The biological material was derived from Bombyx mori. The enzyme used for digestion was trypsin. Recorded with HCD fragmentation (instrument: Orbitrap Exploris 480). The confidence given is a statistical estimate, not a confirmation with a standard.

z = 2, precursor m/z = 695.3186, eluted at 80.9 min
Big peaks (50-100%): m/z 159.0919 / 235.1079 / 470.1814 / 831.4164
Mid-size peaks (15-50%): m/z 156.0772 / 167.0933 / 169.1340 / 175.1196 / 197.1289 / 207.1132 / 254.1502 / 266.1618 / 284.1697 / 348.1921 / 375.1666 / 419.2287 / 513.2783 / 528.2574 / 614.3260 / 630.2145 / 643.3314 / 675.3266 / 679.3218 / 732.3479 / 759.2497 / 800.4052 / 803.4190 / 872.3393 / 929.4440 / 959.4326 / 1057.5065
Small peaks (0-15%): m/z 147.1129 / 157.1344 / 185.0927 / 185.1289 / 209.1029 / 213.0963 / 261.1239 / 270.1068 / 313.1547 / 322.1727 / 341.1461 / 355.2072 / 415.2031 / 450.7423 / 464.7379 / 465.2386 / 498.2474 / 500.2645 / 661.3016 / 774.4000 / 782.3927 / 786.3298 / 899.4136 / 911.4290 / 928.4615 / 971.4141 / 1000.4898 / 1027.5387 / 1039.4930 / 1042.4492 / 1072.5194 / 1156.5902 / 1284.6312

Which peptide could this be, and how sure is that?
AYLAVIEC[Carbamidomethyl]PC[Carbamidomethyl]GH
Match probability: 99%

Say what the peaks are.
- 156.0772: y_1
- 207.1132: a_2
- 213.0963: y_2
- 235.1079: b_2
- 348.1921: b_3
- 419.2287: b_4
- 470.1814: y_4
- 630.2145: y_5
- 759.2497: y_6
- 872.3393: y_7
- 971.4141: y_8
- 1042.4492: y_9

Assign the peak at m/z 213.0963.
m/z 213.0963 represents y_2, namely the last 2 residues (GH), charge 1+.

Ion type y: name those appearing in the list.
y1, y2, y4, y5, y6, y7, y8 and y9.

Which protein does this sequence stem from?
Apolipophorins (A0A8R2AHC4), residues 534 to 545; number of other genes with the same peptide: 2.